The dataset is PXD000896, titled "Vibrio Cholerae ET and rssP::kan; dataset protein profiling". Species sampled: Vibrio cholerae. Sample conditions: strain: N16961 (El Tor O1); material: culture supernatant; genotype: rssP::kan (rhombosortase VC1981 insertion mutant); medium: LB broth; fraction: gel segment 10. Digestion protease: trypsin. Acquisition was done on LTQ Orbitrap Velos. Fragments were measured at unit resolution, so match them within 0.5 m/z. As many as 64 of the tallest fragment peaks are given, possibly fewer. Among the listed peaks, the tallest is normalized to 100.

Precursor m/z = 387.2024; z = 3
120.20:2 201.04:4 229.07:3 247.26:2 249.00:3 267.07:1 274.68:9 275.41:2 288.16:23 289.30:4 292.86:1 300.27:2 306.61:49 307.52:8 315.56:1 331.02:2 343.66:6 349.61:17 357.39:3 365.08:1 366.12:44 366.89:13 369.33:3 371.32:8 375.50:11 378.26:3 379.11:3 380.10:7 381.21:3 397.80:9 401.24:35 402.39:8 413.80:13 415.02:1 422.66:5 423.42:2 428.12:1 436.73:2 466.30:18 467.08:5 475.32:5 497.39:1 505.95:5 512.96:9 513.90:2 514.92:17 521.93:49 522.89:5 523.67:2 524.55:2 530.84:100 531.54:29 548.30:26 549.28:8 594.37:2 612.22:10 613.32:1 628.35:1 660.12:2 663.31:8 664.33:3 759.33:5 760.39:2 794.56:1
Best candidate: VEHMDFIRI, firm, 99%
Theoretical neutral mass: 1158.5856 Da
Cleavages seen: 8 of 8
Matched peaks:
y8++ 530.84
b5++ 306.61
y8-H2O++ 521.93
b3+ 366.12
y3+ 401.24
y4+ 548.30
y2+ 288.16
y7++ 466.30
b8++ 514.92
b5+ 612.22
y4++ 274.68
y6++ 397.80
b6-H2O++ 371.32
y3+ M+1 402.39
y4+ M+1 549.28
y5+ 663.31
b6++ 380.10
b6+ 759.33
b4++ 249.00
b2+ 229.07
y5+ M+1 664.33
b6+ M+1 760.39
b7++ 436.73
b5+ M+1 613.32